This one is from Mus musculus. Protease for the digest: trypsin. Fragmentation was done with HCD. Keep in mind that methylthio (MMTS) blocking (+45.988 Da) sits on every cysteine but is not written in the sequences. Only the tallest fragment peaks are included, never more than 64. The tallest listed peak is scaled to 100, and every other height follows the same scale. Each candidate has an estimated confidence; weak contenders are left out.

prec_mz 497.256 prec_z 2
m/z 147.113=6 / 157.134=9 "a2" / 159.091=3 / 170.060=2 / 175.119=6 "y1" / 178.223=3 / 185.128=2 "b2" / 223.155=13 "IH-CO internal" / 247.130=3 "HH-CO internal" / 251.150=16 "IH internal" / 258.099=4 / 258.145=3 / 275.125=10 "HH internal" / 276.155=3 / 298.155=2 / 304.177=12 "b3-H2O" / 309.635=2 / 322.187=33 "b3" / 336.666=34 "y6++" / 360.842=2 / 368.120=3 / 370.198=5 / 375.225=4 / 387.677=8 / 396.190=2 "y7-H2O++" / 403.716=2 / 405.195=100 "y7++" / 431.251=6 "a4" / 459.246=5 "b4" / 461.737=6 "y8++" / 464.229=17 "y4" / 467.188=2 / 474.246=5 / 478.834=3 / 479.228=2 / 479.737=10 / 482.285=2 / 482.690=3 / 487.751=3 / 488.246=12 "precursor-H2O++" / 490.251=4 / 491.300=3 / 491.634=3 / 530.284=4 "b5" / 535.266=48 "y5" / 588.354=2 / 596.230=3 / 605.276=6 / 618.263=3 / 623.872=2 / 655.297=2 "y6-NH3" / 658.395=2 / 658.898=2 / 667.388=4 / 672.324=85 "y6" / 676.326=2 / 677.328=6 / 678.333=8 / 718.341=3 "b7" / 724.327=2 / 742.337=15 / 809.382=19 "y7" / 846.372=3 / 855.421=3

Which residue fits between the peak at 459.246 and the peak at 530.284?
Measured gap 71.038 versus residue mass 71.037: a match to alanine (A).

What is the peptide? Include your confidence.
AIHHAGMTR
Posterior probability: 99%